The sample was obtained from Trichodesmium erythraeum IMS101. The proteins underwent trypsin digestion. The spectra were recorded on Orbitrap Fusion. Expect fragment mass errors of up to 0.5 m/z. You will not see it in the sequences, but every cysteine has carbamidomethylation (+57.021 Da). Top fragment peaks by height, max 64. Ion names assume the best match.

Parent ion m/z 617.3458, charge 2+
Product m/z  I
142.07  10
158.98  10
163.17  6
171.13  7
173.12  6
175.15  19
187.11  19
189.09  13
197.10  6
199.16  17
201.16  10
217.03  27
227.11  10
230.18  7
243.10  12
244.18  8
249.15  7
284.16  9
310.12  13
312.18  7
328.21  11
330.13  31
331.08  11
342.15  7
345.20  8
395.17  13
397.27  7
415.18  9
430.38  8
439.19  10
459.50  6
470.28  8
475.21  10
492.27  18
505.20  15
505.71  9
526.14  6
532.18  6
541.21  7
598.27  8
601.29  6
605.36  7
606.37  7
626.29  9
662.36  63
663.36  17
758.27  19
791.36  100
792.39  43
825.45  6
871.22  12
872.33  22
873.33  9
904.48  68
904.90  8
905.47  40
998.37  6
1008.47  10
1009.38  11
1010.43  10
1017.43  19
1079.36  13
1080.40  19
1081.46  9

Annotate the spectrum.
791.36  y7
904.48  y8
662.36  y6
792.39  y7 iso1
330.13  b3
217.03  b2
1017.43  y9
175.15  y1
492.27  y4
663.36  y6 iso1
189.09  a2
328.21  y3-NH3
475.21  y4-NH3
415.18  a4
345.20  y3
605.36  y5
312.18  b3-H2O
601.29  a6

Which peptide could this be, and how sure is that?
TDILEGIFGIR (99%)

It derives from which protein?
Ribose/galactose/methyl galactoside import ATP-binding protein (Tery_0800, Q117V7), residues 301 to 311.